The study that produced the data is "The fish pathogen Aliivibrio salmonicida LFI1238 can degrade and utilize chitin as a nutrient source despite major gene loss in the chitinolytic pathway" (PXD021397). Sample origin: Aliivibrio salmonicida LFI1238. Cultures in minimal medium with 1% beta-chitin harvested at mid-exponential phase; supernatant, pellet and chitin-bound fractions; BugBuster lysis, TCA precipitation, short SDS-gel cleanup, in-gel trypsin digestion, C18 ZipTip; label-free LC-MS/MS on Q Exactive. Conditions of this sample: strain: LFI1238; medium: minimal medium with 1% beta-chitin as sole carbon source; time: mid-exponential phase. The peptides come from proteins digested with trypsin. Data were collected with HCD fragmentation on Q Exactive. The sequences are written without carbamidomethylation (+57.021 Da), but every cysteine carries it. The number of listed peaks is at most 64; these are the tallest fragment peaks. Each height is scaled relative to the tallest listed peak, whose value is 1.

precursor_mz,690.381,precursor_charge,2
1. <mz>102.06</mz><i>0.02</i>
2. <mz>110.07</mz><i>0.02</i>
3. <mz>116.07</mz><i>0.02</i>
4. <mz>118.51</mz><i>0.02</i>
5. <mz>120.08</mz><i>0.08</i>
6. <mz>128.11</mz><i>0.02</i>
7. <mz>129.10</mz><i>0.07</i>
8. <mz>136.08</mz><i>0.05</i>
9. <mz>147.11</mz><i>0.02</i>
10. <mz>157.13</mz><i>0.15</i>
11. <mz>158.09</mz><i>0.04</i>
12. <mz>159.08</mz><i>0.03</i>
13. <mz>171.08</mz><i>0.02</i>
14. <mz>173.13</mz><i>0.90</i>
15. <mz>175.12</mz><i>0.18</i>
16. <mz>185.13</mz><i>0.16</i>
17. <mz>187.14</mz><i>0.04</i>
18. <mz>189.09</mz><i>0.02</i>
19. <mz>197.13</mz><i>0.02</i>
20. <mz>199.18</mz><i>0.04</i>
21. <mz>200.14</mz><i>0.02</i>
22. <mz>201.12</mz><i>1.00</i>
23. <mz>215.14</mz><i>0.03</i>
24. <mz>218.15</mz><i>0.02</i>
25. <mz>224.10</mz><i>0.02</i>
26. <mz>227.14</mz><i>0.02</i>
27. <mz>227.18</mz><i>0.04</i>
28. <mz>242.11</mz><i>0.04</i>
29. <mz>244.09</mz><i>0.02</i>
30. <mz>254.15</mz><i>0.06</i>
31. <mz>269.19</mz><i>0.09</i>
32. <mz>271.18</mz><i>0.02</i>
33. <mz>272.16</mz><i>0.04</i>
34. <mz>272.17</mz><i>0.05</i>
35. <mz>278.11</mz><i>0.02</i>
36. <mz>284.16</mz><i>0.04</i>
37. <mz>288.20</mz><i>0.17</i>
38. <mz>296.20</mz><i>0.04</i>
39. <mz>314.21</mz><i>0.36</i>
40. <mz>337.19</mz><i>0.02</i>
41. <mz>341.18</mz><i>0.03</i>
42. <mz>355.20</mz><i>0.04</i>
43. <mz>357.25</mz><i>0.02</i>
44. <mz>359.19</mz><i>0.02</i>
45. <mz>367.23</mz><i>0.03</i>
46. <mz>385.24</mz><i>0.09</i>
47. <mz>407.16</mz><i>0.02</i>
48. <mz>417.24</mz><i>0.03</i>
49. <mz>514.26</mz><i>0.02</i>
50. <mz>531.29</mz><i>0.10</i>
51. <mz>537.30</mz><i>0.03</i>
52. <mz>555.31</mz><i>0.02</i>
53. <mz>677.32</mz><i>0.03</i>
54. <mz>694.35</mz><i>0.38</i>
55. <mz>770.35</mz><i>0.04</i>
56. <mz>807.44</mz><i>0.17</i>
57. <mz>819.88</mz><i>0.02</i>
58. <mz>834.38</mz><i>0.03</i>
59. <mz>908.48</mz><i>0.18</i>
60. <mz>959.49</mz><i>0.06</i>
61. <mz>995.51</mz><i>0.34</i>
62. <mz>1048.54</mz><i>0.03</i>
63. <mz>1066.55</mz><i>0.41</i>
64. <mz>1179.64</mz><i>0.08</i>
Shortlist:
  SLIASTIYNELR (confidence 0.99)
Molecular formula: C61H102N16O20; Monoisotopic mass: 1378.7456 Da; Cleavages seen: 10 of 11; Source protein: Uridine kinase (udk, B6EIY7); Taxon: Aliivibrio salmonicida; Observed mass: 1378.747 Da; Order not fixed by the main ion series: S1-L2
Peak annotations: {"102.06": "imm E", "136.08": "imm Y", "157.13": "internal-IA-CO", "158.09": "y1-NH3", "159.08": "internal-AS", "171.08": "internal-ST-H2O", "173.13": "a2", "175.12": "y1", "185.13": "internal-IA", "187.14": "internal-TI-CO", "189.09": "internal-ST", "197.13": "internal-TI-H2O", "199.18": "internal-LI-CO", "201.12": "b2", "215.14": "internal-TI", "227.18": "internal-LI", "244.09": "internal-NE", "254.15": "internal-IAS-H2O", "271.18": "y2-NH3", "272.16": "internal-IAS", "278.11": "internal-YN", "288.20": "y2", "296.20": "b3-H2O", "314.21": "b3", "357.25": "a4", "367.23": "b4-H2O", "385.24": "b4", "407.16": "internal-YNE", "417.24": "y3", "514.26": "y4-NH3", "531.29": "y4", "555.31": "b6-H2O", "677.32": "y5-NH3", "694.35": "y5", "807.44": "y6", "908.48": "y7", "995.51": "y8", "1048.54": "y9-H2O", "1066.55": "y9", "1179.64": "y10"}